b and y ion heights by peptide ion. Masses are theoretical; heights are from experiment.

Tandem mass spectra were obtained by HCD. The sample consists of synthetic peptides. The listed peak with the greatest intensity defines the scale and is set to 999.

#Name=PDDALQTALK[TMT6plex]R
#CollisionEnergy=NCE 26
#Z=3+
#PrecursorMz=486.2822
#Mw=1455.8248
Peak m/z  Abundance ion
175.119   30        y1
213.087   130       b2
328.114   80        b3
358.753   10        y4^2
399.151   50        b4
409.276   50        y5^2
473.306   160       y6^2
512.235   20        b5
529.848   190       y7^2
565.366   200       y8^2
622.880   659       y9^2
680.393   999       y10^2
//

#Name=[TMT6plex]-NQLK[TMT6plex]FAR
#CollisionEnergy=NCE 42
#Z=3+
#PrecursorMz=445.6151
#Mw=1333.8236
Peak m/z  Abundance ion
175.119   999       y1
246.156   140       y2
344.213   440       b1
375.745   60        y4^2
393.224   170       y3
432.287   50        y5^2
471.810   729       b4^2
496.316   60        y6^2
545.345   190       b5^2
585.356   350       b3
750.482   40        y4
//

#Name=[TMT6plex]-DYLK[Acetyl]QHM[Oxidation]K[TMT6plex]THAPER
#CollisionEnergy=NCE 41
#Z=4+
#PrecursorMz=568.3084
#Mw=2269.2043
Peak m/z  Abundance ion
175.119   969       y1
305.159   100       y5^2
345.197   500       b1
396.229   90        b4^2
401.214   629       y3
472.251   659       y4
508.260   829       b2
528.787   190       b6^2
534.312   669       y7^2
607.829   140       y8^2
609.310   370       y5
621.345   999       b3
676.359   130       y9^2
699.371   140       b13^3
710.358   250       y6
791.450   709       b4
919.509   430       b5
//